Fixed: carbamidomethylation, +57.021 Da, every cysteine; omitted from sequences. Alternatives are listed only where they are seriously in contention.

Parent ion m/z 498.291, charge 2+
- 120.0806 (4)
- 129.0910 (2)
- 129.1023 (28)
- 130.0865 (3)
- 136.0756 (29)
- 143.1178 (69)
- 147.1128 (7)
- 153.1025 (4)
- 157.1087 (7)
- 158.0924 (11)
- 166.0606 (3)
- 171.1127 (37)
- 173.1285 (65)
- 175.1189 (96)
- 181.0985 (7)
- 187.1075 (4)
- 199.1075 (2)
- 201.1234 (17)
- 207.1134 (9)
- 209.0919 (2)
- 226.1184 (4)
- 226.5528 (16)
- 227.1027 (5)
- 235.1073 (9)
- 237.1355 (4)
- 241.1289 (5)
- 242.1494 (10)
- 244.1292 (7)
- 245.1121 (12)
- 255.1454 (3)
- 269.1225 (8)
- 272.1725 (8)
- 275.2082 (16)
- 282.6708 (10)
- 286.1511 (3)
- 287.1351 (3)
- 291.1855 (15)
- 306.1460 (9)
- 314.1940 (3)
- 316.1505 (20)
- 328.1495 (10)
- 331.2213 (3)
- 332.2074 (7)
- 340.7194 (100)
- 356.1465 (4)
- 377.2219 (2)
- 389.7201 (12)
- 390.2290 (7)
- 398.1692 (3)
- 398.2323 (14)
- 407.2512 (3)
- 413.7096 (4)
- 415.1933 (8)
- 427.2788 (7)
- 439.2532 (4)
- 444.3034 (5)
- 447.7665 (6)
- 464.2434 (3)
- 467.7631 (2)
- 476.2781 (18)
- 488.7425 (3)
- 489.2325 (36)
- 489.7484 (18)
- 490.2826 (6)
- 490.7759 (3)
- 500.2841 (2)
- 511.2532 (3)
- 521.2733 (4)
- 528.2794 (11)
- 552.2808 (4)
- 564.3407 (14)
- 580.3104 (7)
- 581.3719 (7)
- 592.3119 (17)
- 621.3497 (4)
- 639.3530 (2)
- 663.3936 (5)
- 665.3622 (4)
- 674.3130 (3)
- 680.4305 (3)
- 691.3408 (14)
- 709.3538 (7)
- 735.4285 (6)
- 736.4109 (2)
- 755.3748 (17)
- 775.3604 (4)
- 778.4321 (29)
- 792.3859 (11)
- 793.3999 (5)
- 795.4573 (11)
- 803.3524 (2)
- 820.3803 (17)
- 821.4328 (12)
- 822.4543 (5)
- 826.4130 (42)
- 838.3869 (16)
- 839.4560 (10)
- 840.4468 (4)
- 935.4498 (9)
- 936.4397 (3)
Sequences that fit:
1. TVDVHIRR: 99%
Modifications: none
Elemental formula: C42H74N16O12
Theoretical neutral mass: 994.5672 Da
Intensity explained: 40%
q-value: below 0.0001
Residues whose order the peaks leave open: none
Annotation:
y1-18: 157.1087
y1-17: 158.0924
a2: 173.1285
y1: 175.1189
b2: 201.1234
y4-17^2+: 282.6708
y4^2+: 291.1855
y2-17: 314.1940
b3: 316.1505
y2: 331.2213
y5-17^2+: 332.2074
y5^2+: 340.7194
y6-17^2+: 389.7201
y6^2+: 398.2323
int(HIR): 407.2512
y3-17: 427.2788
y7-17^2+: 439.2532
y3: 444.3034
y7^2+: 447.7665
b5: 552.2808
y4-17: 564.3407
b6: 665.3622
y5: 680.4305
y6-17: 778.4321
y6: 795.4573
Probably co-isolated: AVAYAMDKK (2+), giving y1 147.1128, b2 171.1127, b3 242.1494, y2 275.2082, y4 521.2733, y5 592.3119, y6 755.3748, y7 826.4130

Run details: The sample was prepared from Fervidobacterium pennivorans DSM 9078. Conditions of this sample: strain: DSM 9078; genome: CP003260. The digesting enzyme was trypsin. Spectra from Orbitrap Exploris 480.